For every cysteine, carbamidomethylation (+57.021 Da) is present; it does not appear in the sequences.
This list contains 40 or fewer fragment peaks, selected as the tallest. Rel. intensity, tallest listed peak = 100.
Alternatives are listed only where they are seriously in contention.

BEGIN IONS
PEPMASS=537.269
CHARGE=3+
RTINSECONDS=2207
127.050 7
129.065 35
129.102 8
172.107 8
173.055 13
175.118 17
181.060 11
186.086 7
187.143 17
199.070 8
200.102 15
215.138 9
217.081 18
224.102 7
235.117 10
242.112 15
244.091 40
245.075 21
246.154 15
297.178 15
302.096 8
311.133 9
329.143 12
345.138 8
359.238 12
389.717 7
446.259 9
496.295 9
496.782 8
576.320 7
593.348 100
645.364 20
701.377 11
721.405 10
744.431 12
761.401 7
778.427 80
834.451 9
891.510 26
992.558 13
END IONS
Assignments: 175.118 y1 +R, 246.154 y2 +A, 359.238 y3 +L, 496.295 y4 +H, 593.348 y5 +P, 297.178 y5^2, 721.405 y6 +Q, 778.427 y7 +G, 389.717 y7^2, 891.510 y8 +L, 446.259 y8^2, 992.558 y9 +T, 496.782 y9^2, 129.065 b2 +AG, 244.091 b3 +D, 576.320 y5-NH3, 761.401 y7-NH3, 173.055 int GD, 186.086 int GQ, 187.143 int TL-CO, 199.070 int ES-H2O, 215.138 int TL, 217.081 int ES, 235.117 int PH, 245.075 int DE, 302.096 int GDE
Suggested sequence: AGDESGTTLGQPHLAR
How sure: high
Mods: none | Molecular formula: C66H108N22O25 | Calculated monoisotopic mass: 1608.7856 Da | Taxon: Sparus aurata | Order not fixed by the main ion series: A1-G2, E4-T7

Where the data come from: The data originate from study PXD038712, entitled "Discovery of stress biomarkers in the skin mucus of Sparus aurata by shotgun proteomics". This sample is of Sparus aurata origin. The enzyme used for digestion was trypsin. The instrument used was Q Exactive.